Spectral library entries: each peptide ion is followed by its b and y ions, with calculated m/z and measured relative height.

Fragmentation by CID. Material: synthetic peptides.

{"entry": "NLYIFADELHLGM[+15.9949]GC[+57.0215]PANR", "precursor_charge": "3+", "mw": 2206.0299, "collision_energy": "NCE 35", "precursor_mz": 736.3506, "masses": [228.1343, 229.1295, 289.1619, 309.1448, 360.1990, 391.1976, 411.1733, 439.6840, 457.2518, 496.2260, 504.2816, 564.7555, 608.8035, 617.2824, 621.2975, 651.3501, 665.3455, 685.8188, 722.3872, 743.3323, 767.3740, 778.8508, 795.8847, 821.3393, 837.4141, 852.3851, 875.9000, 878.3607, 908.9271, 924.4264, 959.9449, 966.4567, 990.4587, 991.4448, 1016.9664, 1047.0007, 1079.5408, 1128.5037, 1216.5997, 1241.5878, 1329.6837, 1370.6304, 1386.7052, 1590.7621, 1750.7927], "heights": [3, 1, 1, 1, 1, 19, 1, 1, 6, 1, 7, 6, 2, 1, 4, 3, 2, 5, 5, 2, 2, 27, 1, 3, 2, 66, 4, 3, 70, 1, 1, 2, 100, 37, 1, 1, 2, 1, 1, 1, 1, 1, 1, 1, 1], "ion": ["b2+", "y4++", "y2+", "y5++", "y3+", "b3+", "y7++", "y8++", "y4+", "y9++", "b4+", "y10++", "b10++", "y5+", "y11++", "b5+", "b11++", "y12++", "b6+", "y13++", "b13++", "y14++", "b14++", "y7+", "b7+", "y15++", "b15++", "y8+", "y16++", "b16++", "b17++", "b8+", "y17++", "y9+", "b18++", "y18++", "b9+", "y10+", "b10+", "y11+", "b11+", "y12+", "b12+", "b14+", "b15+"]}

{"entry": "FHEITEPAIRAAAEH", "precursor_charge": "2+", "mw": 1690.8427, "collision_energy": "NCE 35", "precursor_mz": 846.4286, "masses": [285.1194, 285.1346, 356.1565, 414.1772, 427.1936, 463.2243, 468.2565, 498.2307, 519.7664, 527.2612, 532.7778, 583.3016, 628.3090, 639.8437, 654.3318, 668.8541, 704.3650, 704.3726, 757.3515, 767.4158, 768.8939, 772.8944, 838.4530, 854.4043, 925.4414, 935.5057, 1038.5255, 1064.5483, 1165.5961, 1194.6266, 1265.6637, 1278.6801, 1336.7008, 1407.7227, 1407.7379, 1536.7805], "heights": [25, 25, 4, 35, 3, 2, 1, 4, 1, 14, 1, 1, 8, 2, 15, 2, 28, 28, 44, 6, 29, 18, 2, 1, 3, 100, 8, 21, 50, 5, 2, 28, 9, 37, 37, 26], "ion": ["y2+", "b2+", "y3+", "b3+", "y4+", "b8++", "y9++", "y5+", "b9++", "b4+", "y10++", "y11++", "b5+", "y12++", "y6+", "b12++", "y13++", "b13++", "b6+", "y7+", "b14++", "y14++", "y8+", "b7+", "b8+", "y9+", "b9+", "y10+", "y11+", "b10+", "b11+", "y12+", "b12+", "y13+", "b13+", "b14+"]}

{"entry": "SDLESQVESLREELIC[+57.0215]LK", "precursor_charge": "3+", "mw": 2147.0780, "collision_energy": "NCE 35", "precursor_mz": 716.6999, "masses": [203.0663, 260.1969, 267.1594, 316.1503, 388.2227, 420.2275, 445.1929, 530.7946, 532.2249, 533.3116, 587.3367, 622.8095, 630.8527, 646.3956, 660.2835, 687.3308, 695.3740, 744.9081, 751.8521, 759.3519, 775.4382, 808.9374, 852.4535, 864.9362, 888.3945, 904.4808, 916.9747, 944.9515, 973.5168, 975.4266, 1001.4935, 1031.0303, 1060.5819, 1088.5106, 1173.6660, 1244.6117, 1260.6980, 1373.6543, 1389.7406], "heights": [1, 1, 1, 5, 1, 2, 7, 8, 2, 3, 7, 4, 10, 4, 10, 4, 22, 23, 2, 4, 2, 18, 100, 3, 3, 4, 62, 1, 39, 2, 2, 2, 1, 2, 3, 1, 1, 1, 1], "ion": ["b2+", "y2+", "y4++", "b3+", "y6++", "y3+", "b4+", "y8++", "b5+", "y4+", "y9++", "b11++", "y10++", "y5+", "b6+", "b12++", "y11++", "y12++", "b13++", "b7+", "y6+", "y13++", "y14++", "b15++", "b8+", "y7+", "y15++", "b16++", "y16++", "b9+", "b17++", "y17++", "y8+", "b10+", "y9+", "b11+", "y10+", "b12+", "y11+"]}

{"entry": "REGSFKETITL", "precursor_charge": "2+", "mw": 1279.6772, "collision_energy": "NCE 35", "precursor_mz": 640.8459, "masses": [233.1496, 286.1510, 289.1401, 343.1725, 346.2336, 352.7131, 353.1876, 417.7089, 426.2473, 430.2045, 447.2813, 468.2327, 469.7633, 498.2740, 524.7747, 562.7953, 575.2986, 577.2729, 704.4189, 705.3679, 834.4105, 851.4873, 935.4581, 938.5193, 995.5408, 1048.5422, 1124.5834, 1149.5898], "heights": [23, 7, 1, 4, 3, 1, 5, 38, 1, 15, 3, 44, 1, 3, 100, 1, 42, 75, 5, 75, 61, 3, 29, 1, 2, 45, 2, 1], "ion": ["y2+", "b2+", "b5++", "b3+", "y3+", "y6++", "b6++", "b7++", "y7++", "b4+", "y4+", "b8++", "y8++", "y9++", "b9++", "y10++", "b10++", "b5+", "y6+", "b6+", "b7+", "y7+", "b8+", "y8+", "y9+", "b9+", "y10+", "b10+"]}

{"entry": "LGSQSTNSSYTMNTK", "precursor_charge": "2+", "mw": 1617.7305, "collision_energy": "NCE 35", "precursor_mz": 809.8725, "masses": [248.1605, 258.1448, 362.2034, 386.2034, 422.6971, 466.2131, 473.2354, 493.2439, 523.2346, 573.7584, 574.2831, 594.2916, 617.2744, 681.3037, 688.3260, 724.8198, 753.3304, 757.3549, 775.3581, 844.3869, 862.3901, 931.4189, 1025.4534, 1045.4619, 1126.5011, 1146.5095, 1233.5416, 1257.5416, 1361.6002, 1371.5845, 1448.6322, 1472.6322, 1505.6537], "heights": [7, 3, 31, 14, 1, 2, 9, 37, 1, 1, 4, 84, 2, 10, 13, 19, 12, 61, 17, 73, 5, 87, 12, 84, 9, 78, 100, 9, 3, 8, 1, 5, 2], "ion": ["y2+", "b3+", "y3+", "b4+", "y7++", "y8++", "b5+", "y4+", "y9++", "y10++", "b6+", "y5+", "y11++", "y12++", "b7+", "y13++", "y14++", "y6+", "b8+", "y7+", "b9+", "y8+", "b10+", "y9+", "b11+", "y10+", "y11+", "b12+", "y12+", "b13+", "y13+", "b14+", "y14+"]}

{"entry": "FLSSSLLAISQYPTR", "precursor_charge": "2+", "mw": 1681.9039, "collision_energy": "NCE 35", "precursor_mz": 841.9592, "masses": [261.1598, 276.1666, 348.1918, 373.2194, 435.2238, 468.2509, 522.2559, 524.7929, 536.2827, 581.3350, 635.3399, 664.3413, 668.3670, 748.4240, 751.3734, 819.4611, 864.4574, 932.5452, 935.4945, 1019.5771, 1048.5786, 1147.6357, 1161.6626, 1248.6947, 1310.6991, 1335.7267, 1407.7518, 1422.7587, 1508.7996, 1535.8428], "heights": [1, 1, 1, 36, 1, 1, 2, 1, 77, 1, 7, 36, 1, 13, 100, 26, 44, 41, 44, 17, 25, 35, 6, 3, 39, 1, 2, 3, 2, 1], "ion": ["b2+", "y2+", "b3+", "y3+", "b4+", "y8++", "b5+", "y9++", "y4+", "y10++", "b6+", "y5+", "y12++", "b7+", "y6+", "b8+", "y7+", "b9+", "y8+", "b10+", "y9+", "b11+", "y10+", "y11+", "b12+", "y12+", "b13+", "y13+", "b14+", "y14+"]}

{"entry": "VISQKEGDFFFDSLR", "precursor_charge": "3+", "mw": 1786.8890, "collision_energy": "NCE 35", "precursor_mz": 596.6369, "masses": [175.1190, 188.1212, 213.1598, 245.6346, 278.6763, 288.2030, 300.1918, 319.1689, 343.1976, 375.2350, 392.7030, 428.2504, 429.2218, 490.2620, 502.7560, 523.7507, 552.2615, 556.3453, 616.7828, 637.3304, 649.8244, 680.8303, 685.3879, 707.3379, 742.4094, 744.8595, 750.8539, 784.3988, 788.3755, 807.3959, 844.9175, 857.4363, 931.4672, 1004.5048, 1046.4941, 1103.5156, 1151.5731, 1232.5582, 1298.6416, 1360.6532, 1413.6685], "heights": [1, 1, 14, 1, 1, 1, 1, 7, 1, 11, 16, 3, 2, 35, 13, 1, 3, 2, 1, 67, 5, 6, 2, 3, 2, 3, 1, 19, 100, 1, 15, 6, 4, 13, 1, 1, 5, 1, 1, 1, 1], "ion": ["y1+", "y3++", "b2+", "y4++", "b5++", "y2+", "b3+", "y5++", "b6++", "y3+", "y6++", "b4+", "b8++", "y4+", "b9++", "y8++", "y9++", "b5+", "y10++", "y5+", "b11++", "y11++", "b6+", "b12++", "b7+", "y12++", "b13++", "y6+", "y13++", "b14++", "y14++", "b8+", "y7+", "b9+", "y8+", "y9+", "b10+", "y10+", "b11+", "y11+", "b12+"]}

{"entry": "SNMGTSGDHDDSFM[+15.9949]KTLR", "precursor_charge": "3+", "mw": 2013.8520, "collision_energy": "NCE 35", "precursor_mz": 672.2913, "masses": [195.1290, 202.0822, 259.1765, 288.2030, 332.6942, 333.1227, 389.2507, 390.1442, 406.2284, 444.1693, 449.7444, 491.1919, 501.6827, 507.2579, 517.3456, 559.1962, 564.7713, 602.7122, 633.3008, 635.2454, 676.2464, 690.8143, 719.3250, 749.7641, 750.2723, 762.8410, 811.4495, 813.3649, 813.8116, 841.8755, 864.3354, 887.3312, 898.4815, 920.8774, 964.4173, 1002.3582, 1013.5084, 1117.3851, 1128.5354, 1204.4171, 1265.5942], "heights": [1, 5, 1, 2, 3, 3, 5, 3, 2, 2, 26, 4, 3, 14, 4, 5, 6, 6, 20, 9, 1, 6, 17, 2, 3, 33, 3, 31, 31, 100, 2, 4, 17, 2, 1, 4, 2, 7, 1, 1, 1], "ion": ["y3++", "b2+", "y4++", "y2+", "y5++", "b3+", "y3+", "b4+", "y6++", "b9++", "y7++", "b5+", "b10++", "y8++", "y4+", "b11++", "y9++", "b12++", "y10++", "b7+", "b13++", "y11++", "y12++", "b14++", "b8+", "y13++", "y6+", "y14++", "b15++", "y15++", "b16++", "b9+", "y7+", "b17++", "y17++", "b10+", "y8+", "b11+", "y9+", "b12+", "y10+"]}

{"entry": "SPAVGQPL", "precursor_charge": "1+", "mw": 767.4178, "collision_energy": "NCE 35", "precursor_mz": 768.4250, "masses": [229.1547, 256.1292, 355.1976, 357.2133, 412.2191, 414.2347, 513.3031, 540.2776, 584.3402, 637.3304, 681.3930], "heights": [4, 6, 13, 9, 4, 2, 5, 100, 3, 6, 1], "ion": ["y2+", "b3+", "b4+", "y3+", "b5+", "y4+", "y5+", "b6+", "y6+", "b7+", "y7+"]}

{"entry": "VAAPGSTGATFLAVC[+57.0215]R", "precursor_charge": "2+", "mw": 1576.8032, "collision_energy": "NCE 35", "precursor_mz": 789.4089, "masses": [242.1499, 335.1496, 339.2027, 396.2242, 434.2180, 469.2498, 483.2562, 497.7606, 505.2551, 548.2844, 584.3038, 591.8004, 618.3392, 620.3112, 641.3253, 668.8375, 704.3561, 712.3624, 765.4076, 813.4101, 866.4553, 937.4924, 960.4785, 994.5139, 1073.5626, 1095.5615, 1144.5997, 1182.5936, 1239.6150, 1243.6681, 1336.6678, 1403.6987, 1407.7050], "heights": [1, 3, 1, 1, 3, 1, 1, 1, 6, 1, 1, 1, 3, 1, 1, 100, 19, 1, 3, 1, 3, 1, 1, 6, 3, 2, 2, 1, 1, 1, 4, 1, 1], "ion": ["b3+", "y2+", "b4+", "b5+", "y3+", "y8++", "b6+", "y9++", "y4+", "y10++", "b7+", "y11++", "y5+", "y12++", "b8+", "y13++", "y14++", "b9+", "y6+", "b10+", "y7+", "y8+", "b11+", "y9+", "b12+", "y10+", "b13+", "y11+", "y12+", "b14+", "y13+", "b15+", "y14+"]}

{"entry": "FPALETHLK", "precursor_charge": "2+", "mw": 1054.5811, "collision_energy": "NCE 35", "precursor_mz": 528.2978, "masses": [245.1284, 260.1969, 314.1767, 316.1656, 370.7187, 397.2558, 398.7030, 406.2372, 429.2496, 454.7636, 498.3035, 558.2922, 627.3461, 659.3399, 740.4301, 796.3988, 811.4672, 908.5200, 909.4828], "heights": [9, 3, 1, 6, 1, 3, 2, 9, 5, 100, 9, 3, 19, 1, 17, 6, 46, 6, 11], "ion": ["b2+", "y2+", "y5++", "b3+", "y6++", "y3+", "b7++", "y7++", "b4+", "y8++", "y4+", "b5+", "y5+", "b6+", "y6+", "b7+", "y7+", "y8+", "b8+"]}